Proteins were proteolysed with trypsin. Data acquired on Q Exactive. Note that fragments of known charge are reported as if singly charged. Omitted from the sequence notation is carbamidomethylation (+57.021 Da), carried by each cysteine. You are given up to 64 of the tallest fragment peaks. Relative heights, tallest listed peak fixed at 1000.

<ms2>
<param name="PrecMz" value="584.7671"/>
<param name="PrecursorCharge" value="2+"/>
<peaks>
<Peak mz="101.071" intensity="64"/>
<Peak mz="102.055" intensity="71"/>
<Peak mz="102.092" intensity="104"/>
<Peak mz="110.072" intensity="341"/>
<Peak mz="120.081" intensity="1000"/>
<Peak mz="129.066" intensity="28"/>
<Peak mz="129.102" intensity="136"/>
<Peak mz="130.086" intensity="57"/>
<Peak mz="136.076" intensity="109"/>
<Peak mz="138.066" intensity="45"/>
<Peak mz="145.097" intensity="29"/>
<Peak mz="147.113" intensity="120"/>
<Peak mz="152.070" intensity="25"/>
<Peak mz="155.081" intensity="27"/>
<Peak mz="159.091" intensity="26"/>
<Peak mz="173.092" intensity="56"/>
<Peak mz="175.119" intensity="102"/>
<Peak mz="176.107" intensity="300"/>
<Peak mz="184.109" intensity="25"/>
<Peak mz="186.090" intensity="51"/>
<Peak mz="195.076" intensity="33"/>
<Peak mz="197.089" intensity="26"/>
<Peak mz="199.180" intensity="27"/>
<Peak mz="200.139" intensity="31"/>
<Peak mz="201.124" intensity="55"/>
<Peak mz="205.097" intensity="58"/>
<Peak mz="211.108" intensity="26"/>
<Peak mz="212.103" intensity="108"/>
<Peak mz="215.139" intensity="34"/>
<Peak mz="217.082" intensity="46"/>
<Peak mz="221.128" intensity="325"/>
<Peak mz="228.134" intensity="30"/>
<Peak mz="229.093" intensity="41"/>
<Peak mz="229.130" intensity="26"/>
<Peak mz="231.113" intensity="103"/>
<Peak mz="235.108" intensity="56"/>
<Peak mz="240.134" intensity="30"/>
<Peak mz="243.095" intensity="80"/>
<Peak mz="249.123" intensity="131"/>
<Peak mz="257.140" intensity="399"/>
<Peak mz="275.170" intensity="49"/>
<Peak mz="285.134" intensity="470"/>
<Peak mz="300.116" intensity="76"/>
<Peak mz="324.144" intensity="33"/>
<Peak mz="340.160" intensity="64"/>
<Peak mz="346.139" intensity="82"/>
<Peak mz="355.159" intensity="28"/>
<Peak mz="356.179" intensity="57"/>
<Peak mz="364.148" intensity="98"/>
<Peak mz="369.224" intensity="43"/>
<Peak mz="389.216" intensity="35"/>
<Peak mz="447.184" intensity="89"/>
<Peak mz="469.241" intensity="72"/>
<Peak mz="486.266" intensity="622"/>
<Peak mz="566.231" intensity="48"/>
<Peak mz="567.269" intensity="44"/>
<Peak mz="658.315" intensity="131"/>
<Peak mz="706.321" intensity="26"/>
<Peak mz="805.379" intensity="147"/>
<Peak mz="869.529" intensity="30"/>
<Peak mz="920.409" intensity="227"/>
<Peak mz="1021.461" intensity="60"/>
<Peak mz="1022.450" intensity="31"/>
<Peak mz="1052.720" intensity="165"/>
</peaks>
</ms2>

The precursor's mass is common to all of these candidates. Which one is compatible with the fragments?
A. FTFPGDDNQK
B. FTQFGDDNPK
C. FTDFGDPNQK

(C)

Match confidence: 99%
Peak labels: y1 at 147.113; y2 at 275.170; y3 at 389.216; y4 at 486.266; y6 at 658.315; y7 at 805.379; y8 at 920.409; y9 at 1021.461; b2 at 249.123; b3 at 364.148; y1-H2O at 129.102; y1-NH3 at 130.086; y4-NH3 at 469.241; b2-H2O at 231.113; b3-H2O at 346.139; a2 at 221.128; int PN-CO at 184.109; int FG at 205.097; int PN at 212.103; int TD at 217.082; int PNQ at 340.160; immonium Q at 101.071; immonium F at 120.081